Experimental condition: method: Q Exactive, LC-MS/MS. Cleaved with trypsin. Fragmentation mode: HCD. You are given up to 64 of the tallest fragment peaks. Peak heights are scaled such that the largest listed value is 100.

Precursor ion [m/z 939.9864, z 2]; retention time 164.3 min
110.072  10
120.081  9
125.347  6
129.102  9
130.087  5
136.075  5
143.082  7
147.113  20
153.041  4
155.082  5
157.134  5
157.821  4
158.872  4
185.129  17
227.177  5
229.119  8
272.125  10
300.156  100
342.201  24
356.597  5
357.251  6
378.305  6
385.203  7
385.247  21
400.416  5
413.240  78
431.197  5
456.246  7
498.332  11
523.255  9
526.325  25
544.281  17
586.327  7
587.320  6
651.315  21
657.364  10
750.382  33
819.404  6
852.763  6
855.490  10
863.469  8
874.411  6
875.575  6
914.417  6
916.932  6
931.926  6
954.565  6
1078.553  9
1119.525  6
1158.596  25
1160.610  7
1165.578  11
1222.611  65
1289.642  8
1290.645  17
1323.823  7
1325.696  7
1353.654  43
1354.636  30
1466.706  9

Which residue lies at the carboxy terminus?
Lysine, K.

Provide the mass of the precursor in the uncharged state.
(m/z − 1.00728) × 2 = 1877.958 Da.

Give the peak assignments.
147.113 [y(1) +K], 523.255 [y(5)], 651.315 [y(6) +Q], 750.382 [y(7) +V], 863.469 [y(8) +I], 1078.553 [y(10) +NT], 1165.578 [y(11) +S], 1222.611 [y(12) +G], 1353.654 [y(13) +M], 185.129 [b(2) +AL], 300.156 [b(3) +D], 413.240 [b(4) +L], 526.325 [b(5) +L], 657.364 [b(6) +M], 129.102 [y(1)-H2O], 130.087 [y(1)-NH3], 157.134 [a(2)], 385.247 [a(4)], 498.332 [a(5)], 143.082 [internal AA], 227.177 [internal LL], 229.119 [internal LD], 342.201 [internal LDL]

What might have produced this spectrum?
#1 ALDLLMGSNTIVQSM(ox)AAK (0.99)

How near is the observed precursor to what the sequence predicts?
Calc. m/z 939.9868, error -0.4 ppm.

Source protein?
2-amino-3-ketobutyrate coenzyme A ligase, mitochondrial (GCAT, O75600), residues 309 to 326.

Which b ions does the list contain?
b2, b3, b4, b5 and b6.

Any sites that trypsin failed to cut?
None.